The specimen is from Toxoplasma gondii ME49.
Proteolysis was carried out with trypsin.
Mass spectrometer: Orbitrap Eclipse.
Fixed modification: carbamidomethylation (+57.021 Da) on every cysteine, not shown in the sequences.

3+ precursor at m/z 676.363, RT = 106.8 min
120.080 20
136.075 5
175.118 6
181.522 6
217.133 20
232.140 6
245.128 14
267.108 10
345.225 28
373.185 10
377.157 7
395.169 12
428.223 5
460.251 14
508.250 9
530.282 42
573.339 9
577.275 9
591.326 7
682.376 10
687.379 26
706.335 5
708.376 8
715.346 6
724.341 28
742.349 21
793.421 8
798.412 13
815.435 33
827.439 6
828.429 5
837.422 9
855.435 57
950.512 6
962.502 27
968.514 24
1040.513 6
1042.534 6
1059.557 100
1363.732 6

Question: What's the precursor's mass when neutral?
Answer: 2026.067 Da, which is the difference m/z − 1.00728 multiplied by 3.

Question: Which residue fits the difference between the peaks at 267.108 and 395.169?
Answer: The gap comes to 128.061. The residue that fits is glutamine (Q), residue mass 128.059.

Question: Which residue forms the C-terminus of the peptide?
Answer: It is arginine (R).

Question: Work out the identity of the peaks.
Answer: y9 (1059.557) | b7 (855.435) | y9^2 (530.282) | y7 (815.435) | y3 (345.225) | b6-H2O (724.341) | y8 (962.502) | y6 (687.379) | b8 (968.514) | b6 (742.349) | int(PF-CO) (217.133) | immonium F (120.080) | int(PF) (245.128) | y4 (460.251) | y7-NH3 (798.412) | b3 (395.169) | b2 (267.108) | int(PFQ) (373.185) | y5 (573.339) | b4 (508.250) | b5-H2O (577.275) | b7-H2O (837.422) | b3-H2O (377.157) | a7 (827.439) | y1 (175.118) | y2 (232.140) | y9-NH3 (1042.534) | b8-H2O (950.512) | b7^2 (428.223)

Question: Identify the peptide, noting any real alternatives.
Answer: {"EHQLSFLLPFQNLDLGR": "confident"}